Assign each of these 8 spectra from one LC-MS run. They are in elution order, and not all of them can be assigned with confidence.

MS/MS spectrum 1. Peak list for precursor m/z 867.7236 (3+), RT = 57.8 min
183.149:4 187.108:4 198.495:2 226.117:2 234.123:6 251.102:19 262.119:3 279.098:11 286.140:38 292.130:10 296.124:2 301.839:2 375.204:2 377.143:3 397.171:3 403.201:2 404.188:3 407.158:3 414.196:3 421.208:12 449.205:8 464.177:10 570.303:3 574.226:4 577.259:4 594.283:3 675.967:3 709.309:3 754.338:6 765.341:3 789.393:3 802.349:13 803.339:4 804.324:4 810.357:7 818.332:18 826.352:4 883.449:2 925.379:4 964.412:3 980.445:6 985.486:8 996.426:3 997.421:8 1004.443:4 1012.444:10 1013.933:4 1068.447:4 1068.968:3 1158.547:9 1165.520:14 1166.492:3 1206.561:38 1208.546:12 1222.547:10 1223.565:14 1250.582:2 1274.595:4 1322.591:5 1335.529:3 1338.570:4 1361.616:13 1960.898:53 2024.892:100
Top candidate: GIDYQPGGSSGM(ox)IDPLADTDMC(cam)KR via the M+1 peak
Posterior probability: 80%
Close rivals: GIDYQP(ox)GGSSGMIDPLADTDMC(cam)KR via the M+1 peak 5%
The fragments leave the site open.
Precursor neutral mass: 2600.149 Da (M+1 peak)
Ions assigned (top candidate):
183.149 4 ?
187.108 4 ?
198.495 2 ?
226.117 2 ?
234.123 6 ?
251.102 19 ?
262.119 3 ?
279.098 11 ?
286.140 38 b3
292.130 10 ?
296.124 2 ?
301.839 2 ?
375.204 2 ?
377.143 3 ?
397.171 3 y6-NH3++
403.201 2 ?
404.188 3 ?
407.158 3 internal-DYQ
414.196 3 ?
421.208 12 a4
449.205 8 b4
464.177 10 ?
570.303 3 ?
574.226 4 ?
577.259 4 b5
594.283 3 y4
675.967 3 ?
709.309 3 y5
754.338 6 ?
765.341 3 ?
789.393 3 ?
802.349 13 ?
803.339 4 ?
804.324 4 ?
810.357 7 y6
818.332 18 ?
826.352 4 ?
883.449 2 ?
925.379 4 y7
964.412 3 ?
980.445 6 y19-CH4SO++
985.486 8 ?
996.426 3 y8
997.421 8 y8 13C
1004.443 4 ?
1012.444 10 y19++
1013.933 4 ?
1068.447 4 ?
1068.968 3 ?
1158.547 9 ?
1165.520 14 ?
1166.492 3 b12
1206.561 38 y10
1208.546 12 ?
1222.547 10 ?
1223.565 14 ?
1250.582 2 ?
1274.595 4 ?
1322.591 5 ?
1335.529 3 ?
1338.570 4 ?
1361.616 13 ?
1960.898 53 ?
2024.892 100 ?

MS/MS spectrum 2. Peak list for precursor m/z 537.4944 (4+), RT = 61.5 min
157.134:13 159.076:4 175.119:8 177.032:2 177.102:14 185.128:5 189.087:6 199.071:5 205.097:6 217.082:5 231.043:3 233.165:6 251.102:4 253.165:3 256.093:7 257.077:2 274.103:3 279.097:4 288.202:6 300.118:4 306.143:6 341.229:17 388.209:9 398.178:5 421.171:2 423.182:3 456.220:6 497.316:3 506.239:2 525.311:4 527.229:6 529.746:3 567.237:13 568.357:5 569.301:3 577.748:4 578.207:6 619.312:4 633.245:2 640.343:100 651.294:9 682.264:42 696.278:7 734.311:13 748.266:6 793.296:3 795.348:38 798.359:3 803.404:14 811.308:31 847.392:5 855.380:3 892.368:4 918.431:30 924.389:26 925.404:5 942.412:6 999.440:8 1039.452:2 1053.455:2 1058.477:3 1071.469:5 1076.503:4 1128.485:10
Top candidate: ALRPSDYDTGFLDC(gsh)LR
Posterior probability: 90%
Mods: glutathionylation on C14
Intensity explained: 65%
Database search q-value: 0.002
Precursor neutral mass: 2145.948 Da
Order taken from the database: A1-L2, P4-S5
Ions assigned:
157.134 13 a2
159.076 4 internal-TG
175.119 8 y1
177.032 2 ?
177.102 14 internal-GF-CO
185.128 5 b2
189.087 6 internal-DT-CO
199.071 5 internal-DT-H2O
205.097 6 internal-GF
217.082 5 internal-DT
231.043 3 ?
233.165 6 ?
251.102 4 internal-DY-CO
253.165 3 ?
256.093 7 internal-DTG-H2O
257.077 2 ?
274.103 3 internal-DTG
279.097 4 internal-DY
288.202 6 y2
300.118 4 internal-PSD
306.143 6 internal-TGF
341.229 17 b3
388.209 9 ?
398.178 5 ?
421.171 2 internal-DTGF
423.182 3 ?
456.220 6 internal-RPSD
497.316 3 a5
506.239 2 ?
525.311 4 b5
527.229 6 y6-H2O++
529.746 3 b10-H2O++
567.237 13 ?
568.357 5 ?
569.301 3 ?
577.748 4 ?
578.207 6 internal-PSDYD
619.312 4 ?
633.245 2 ?
640.343 100 b6
651.294 9 ?
682.264 42 ?
696.278 7 y3
734.311 13 ?
748.266 6 ?
793.296 3 y4-H2O
795.348 38 ?
798.359 3 ?
803.404 14 b7
811.308 31 y4
847.392 5 ?
855.380 3 ?
892.368 4 ?
918.431 30 b8
924.389 26 y5
925.404 5 ?
942.412 6 ?
999.440 8 ?
1039.452 2 ?
1053.455 2 y6-H2O
1058.477 3 b10-H2O
1071.469 5 y6
1076.503 4 b10
1128.485 10 y7

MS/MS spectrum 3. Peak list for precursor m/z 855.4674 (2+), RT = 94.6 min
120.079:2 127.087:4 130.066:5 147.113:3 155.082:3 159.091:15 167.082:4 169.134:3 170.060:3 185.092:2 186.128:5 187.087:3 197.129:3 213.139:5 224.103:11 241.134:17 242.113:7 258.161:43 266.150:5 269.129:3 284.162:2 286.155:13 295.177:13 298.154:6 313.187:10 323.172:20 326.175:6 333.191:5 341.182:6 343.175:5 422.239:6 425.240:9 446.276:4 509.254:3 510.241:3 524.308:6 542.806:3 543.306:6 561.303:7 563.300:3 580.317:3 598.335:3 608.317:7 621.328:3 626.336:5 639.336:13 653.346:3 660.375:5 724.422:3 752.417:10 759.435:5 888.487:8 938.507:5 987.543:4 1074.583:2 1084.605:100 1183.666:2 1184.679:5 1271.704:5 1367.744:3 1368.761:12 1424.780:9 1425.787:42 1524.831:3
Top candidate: WVGPSVPVEVVDLWK
Posterior probability: 99%
Mods: none
Intensity explained: 61%
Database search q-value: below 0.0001
Precursor neutral mass: 1708.920 Da
Order taken from the database: W1-V2, P4-S5
Ions assigned:
120.079 2 ?
127.087 4 internal-GP-CO
130.066 5 ?
147.113 3 y1
155.082 3 internal-GP
159.091 15 imm W
167.082 4 internal-PS-H2O
169.134 3 internal-VP-CO
170.060 3 ?
185.092 2 internal-PS
186.128 5 ?
187.087 3 ?
197.129 3 internal-VP
213.139 5 ?
224.103 11 internal-GPS-H2O
241.134 17 ?
242.113 7 internal-GPS
258.161 43 a2
266.150 5 internal-PSV-H2O
269.129 3 ?
284.162 2 internal-PSV
286.155 13 b2
295.177 13 ?
298.154 6 ?
313.187 10 ?
323.172 20 ?
326.175 6 ?
333.191 5 y2
341.182 6 internal-VGPS
343.175 5 b3
422.239 6 ?
425.240 9 internal-VPVE
446.276 4 y3
509.254 3 b5-H2O
510.241 3 ?
524.308 6 internal-PVEVV
542.806 3 y9++
543.306 6 ?
561.303 7 y4
563.300 3 ?
580.317 3 ?
598.335 3 a6
608.317 7 b6-H2O
621.328 3 ?
626.336 5 b6
639.336 13 internal-PVEVVD
653.346 3 ?
660.375 5 y5
724.422 3 ?
752.417 10 ?
759.435 5 y6
888.487 8 y7
938.507 5 ?
987.543 4 y8
1074.583 2 ?
1084.605 100 y9
1183.666 2 y10
1184.679 5 ?
1271.704 5 ?
1367.744 3 y12
1368.761 12 ?
1424.780 9 y13
1425.787 42 ?
1524.831 3 ?

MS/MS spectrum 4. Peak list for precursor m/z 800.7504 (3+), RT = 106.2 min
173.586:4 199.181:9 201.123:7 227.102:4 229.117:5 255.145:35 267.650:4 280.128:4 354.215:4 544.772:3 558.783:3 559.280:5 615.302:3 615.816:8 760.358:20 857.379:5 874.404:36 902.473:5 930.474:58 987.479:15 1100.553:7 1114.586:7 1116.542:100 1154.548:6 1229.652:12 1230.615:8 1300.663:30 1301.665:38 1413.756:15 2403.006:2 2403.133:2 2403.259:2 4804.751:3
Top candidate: ADIFRPTEWIALLNGADYVVH
Posterior probability: 90%
Mods: none
Intensity explained: 86%
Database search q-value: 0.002
Precursor neutral mass: 2399.229 Da
Order taken from the database: A1-E8, G15-Y18, V20-H21
Ions assigned:
173.586 4 ?
199.181 9 ?
201.123 7 internal-DI-CO
227.102 4 ?
229.117 5 internal-DI
255.145 35 y2
267.650 4 ?
280.128 4 ?
354.215 4 y3
544.772 3 ?
558.783 3 b9++
559.280 5 ?
615.302 3 ?
615.816 8 ?
760.358 20 y7
857.379 5 y8-NH3
874.404 36 y8
902.473 5 a8
930.474 58 b8
987.479 15 y9
1100.553 7 y10
1114.586 7 b20-NH3++
1116.542 100 b9
1154.548 6 ?
1229.652 12 b10
1230.615 8 ?
1300.663 30 b11
1301.665 38 b11 13C
1413.756 15 b12
2403.006 2 ?
2403.133 2 ?
2403.259 2 ?
4804.751 3 ?

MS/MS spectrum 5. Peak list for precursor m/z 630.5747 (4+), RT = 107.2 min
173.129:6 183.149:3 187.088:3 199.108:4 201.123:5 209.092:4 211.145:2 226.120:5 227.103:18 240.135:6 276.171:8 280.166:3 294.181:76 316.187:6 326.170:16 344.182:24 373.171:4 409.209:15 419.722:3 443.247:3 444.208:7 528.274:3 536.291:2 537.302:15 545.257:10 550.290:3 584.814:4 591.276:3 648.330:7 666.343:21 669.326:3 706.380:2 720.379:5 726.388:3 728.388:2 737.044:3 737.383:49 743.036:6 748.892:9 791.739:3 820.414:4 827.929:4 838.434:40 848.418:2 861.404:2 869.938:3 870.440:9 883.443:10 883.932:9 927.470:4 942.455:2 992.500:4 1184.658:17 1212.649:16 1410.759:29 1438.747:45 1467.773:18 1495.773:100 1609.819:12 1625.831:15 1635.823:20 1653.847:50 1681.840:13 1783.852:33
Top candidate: TTVVPLPLPT(ph)LPEGWTAEKDFK
Posterior probability: 50%
Close rivals: TT(ph)VVPLPLPTLPEGWTAEKDFK 15%; T(ph)TVVPLPLPTLPEGWTAEKDFK 15%; other 20%
The fragments leave the site open.
Precursor neutral mass: 2518.270 Da
Ions assigned (top candidate):
173.129 6 internal-TV-CO
183.149 3 internal-PL-CO
187.088 3 ?
199.108 4 internal-PE-CO
201.123 5 internal-TV
209.092 4 internal-PE-H2O
211.145 2 internal-PL
226.120 5 ?
227.103 18 internal-PE
240.135 6 ?
276.171 8 y2-H2O
280.166 3 ?
294.181 76 y2
316.187 6 ?
326.170 16 ?
344.182 24 ?
373.171 4 internal-EKD
409.209 15 y3
419.722 3 y7++
443.247 3 ?
444.208 7 internal-AEKD
528.274 3 ?
536.291 2 ?
537.302 15 y4
545.257 10 ?
550.290 3 ?
584.814 4 ?
591.276 3 ?
648.330 7 y5-H2O
666.343 21 y5
669.326 3 ?
706.380 2 ?
720.379 5 ?
726.388 3 ?
728.388 2 ?
737.044 3 ?
737.383 49 y6
743.036 6 ?
748.892 9 ?
791.739 3 ?
820.414 4 y7-H2O
827.929 4 ?
838.434 40 y7
848.418 2 ?
861.404 2 ?
869.938 3 ?
870.440 9 ?
883.443 10 ?
883.932 9 ?
927.470 4 ?
942.455 2 ?
992.500 4 ?
1184.658 17 a11
1212.649 16 b11
1410.759 29 a13
1438.747 45 b13
1467.773 18 a14
1495.773 100 b14
1609.819 12 ?
1625.831 15 ?
1635.823 20 ?
1653.847 50 ?
1681.840 13 b15
1783.852 33 ?

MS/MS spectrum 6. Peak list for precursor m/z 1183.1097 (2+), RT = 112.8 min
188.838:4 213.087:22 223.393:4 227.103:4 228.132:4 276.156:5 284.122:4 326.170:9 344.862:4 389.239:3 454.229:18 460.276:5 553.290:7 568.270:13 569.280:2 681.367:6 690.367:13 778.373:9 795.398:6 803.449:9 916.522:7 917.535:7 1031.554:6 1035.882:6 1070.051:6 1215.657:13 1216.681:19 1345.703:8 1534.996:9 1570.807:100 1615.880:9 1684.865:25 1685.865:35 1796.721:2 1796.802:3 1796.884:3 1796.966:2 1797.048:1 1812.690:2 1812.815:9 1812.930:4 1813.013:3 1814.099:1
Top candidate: GVAPDIQNPEEALDLITEAIEK
Posterior probability: 99%
Mods: none
Intensity explained: 73%
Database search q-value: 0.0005
Precursor neutral mass: 2364.205 Da
Order taken from the database: G1-A3, P4-I6, P9-L13, T17-E18, E21-K22
Ions assigned:
188.838 4 ?
213.087 22 internal-PD
223.393 4 ?
227.103 4 internal-PE
228.132 4 b3
276.156 5 y2
284.122 4 internal-APD
326.170 9 internal-PDI
344.862 4 ?
389.239 3 y3
454.229 18 internal-PDIQ
460.276 5 y4
553.290 7 b6
568.270 13 internal-PDIQN
569.280 2 ?
681.367 6 b7
690.367 13 y6
778.373 9 b8-NH3
795.398 6 b8
803.449 9 y7
916.522 7 y8
917.535 7 ?
1031.554 6 y9
1035.882 6 ?
1070.051 6 ?
1215.657 13 ?
1216.681 19 ?
1345.703 8 ?
1534.996 9 ?
1570.807 100 y14
1615.880 9 ?
1684.865 25 y15
1685.865 35 y15 13C
1796.721 2 ?
1796.802 3 ?
1796.884 3 ?
1796.966 2 ?
1797.048 1 ?
1812.690 2 ?
1812.815 9 ?
1812.930 4 y16
1813.013 3 ?
1814.099 1 ?

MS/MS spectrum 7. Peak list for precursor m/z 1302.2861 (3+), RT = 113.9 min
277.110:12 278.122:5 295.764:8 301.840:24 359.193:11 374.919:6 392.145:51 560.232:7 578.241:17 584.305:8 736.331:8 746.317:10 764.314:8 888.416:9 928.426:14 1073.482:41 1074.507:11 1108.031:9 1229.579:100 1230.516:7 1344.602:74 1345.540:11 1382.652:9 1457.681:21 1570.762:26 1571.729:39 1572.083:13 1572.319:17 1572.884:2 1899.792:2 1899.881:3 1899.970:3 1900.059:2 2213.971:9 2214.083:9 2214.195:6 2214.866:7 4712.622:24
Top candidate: SVFEDWPLMLESGEAPSMTNILIN(deam)GVGQFGSHTPDK
Posterior probability: 90%
Mods: deamidation on N24
Intensity explained: 53%
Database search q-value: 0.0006
Precursor neutral mass: 3903.836 Da
Order taken from the database: S1-D5, P7-A15, P16-I21, G25-V26, G27-Q28, F29-T33, P34-K36
Ions assigned:
277.110 12 ?
278.122 5 ?
295.764 8 ?
301.840 24 ?
359.193 11 y3
374.919 6 ?
392.145 51 ?
560.232 7 b5-H2O
578.241 17 b5
584.305 8 internal-PLMLE
736.331 8 ?
746.317 10 b6-H2O
764.314 8 b6
888.416 9 y8
928.426 14 ?
1073.482 41 y10
1074.507 11 ?
1108.031 9 ?
1229.579 100 y12
1230.516 7 ?
1344.602 74 y13
1345.540 11 ?
1382.652 9 ?
1457.681 21 y14
1570.762 26 y15
1571.729 39 ?
1572.083 13 ?
1572.319 17 ?
1572.884 2 ?
1899.792 2 ?
1899.881 3 ?
1899.970 3 ?
1900.059 2 ?
2213.971 9 ?
2214.083 9 y21
2214.195 6 ?
2214.866 7 ?
4712.622 24 ?

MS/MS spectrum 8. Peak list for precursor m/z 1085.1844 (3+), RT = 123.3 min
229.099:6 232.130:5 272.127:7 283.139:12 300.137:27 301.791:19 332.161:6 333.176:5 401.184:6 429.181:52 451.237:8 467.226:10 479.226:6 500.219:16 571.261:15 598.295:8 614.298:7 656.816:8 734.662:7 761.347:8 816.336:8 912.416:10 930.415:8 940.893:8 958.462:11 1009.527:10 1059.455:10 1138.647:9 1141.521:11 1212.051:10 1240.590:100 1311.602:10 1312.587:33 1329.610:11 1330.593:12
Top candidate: DLTNGGEEIEVTAPMAEAALPGQPSFFFTNV via the M+1 peak
Posterior probability: 35%
Close rivals: DLTN(deam)GGEEIEVTAPMAEAALPGQPSFFFTNV 10%; other 55%
The extra dalton could be deamidation or an isotope peak.
Precursor neutral mass: 3252.531 Da (M+1 peak)
Ions assigned (top candidate):
229.099 6 ?
232.130 5 y2
272.127 7 ?
283.139 12 internal-PGQ
300.137 27 internal-APM
301.791 19 ?
332.161 6 internal-PSF
333.176 5 y3
401.184 6 internal-TAPM
429.181 52 internal-PMAE
451.237 8 ?
467.226 10 internal-PGQPS
479.226 6 internal-PSFF
500.219 16 internal-PMAEA
571.261 15 ?
598.295 8 ?
614.298 7 ?
656.816 8 ?
734.662 7 ?
761.347 8 ?
816.336 8 b8
912.416 10 ?
930.415 8 ?
940.893 8 ?
958.462 11 y8
1009.527 10 ?
1059.455 10 ?
1138.647 9 ?
1141.521 11 ?
1212.051 10 ?
1240.590 100 y11
1311.602 10 b13-H2O
1312.587 33 b13-NH3
1329.610 11 b13
1330.593 12 ?

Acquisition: Material from Sordaria macrospora was analysed. Recorded for this sample: strain: R19027 (wild type); genotype: wild type; genome: PRJNA391581; material: mycelium; time: 7 days; medium: BMM liquid medium; method: trypsin digestion, pH 8. The peptides result from digestion with trypsin.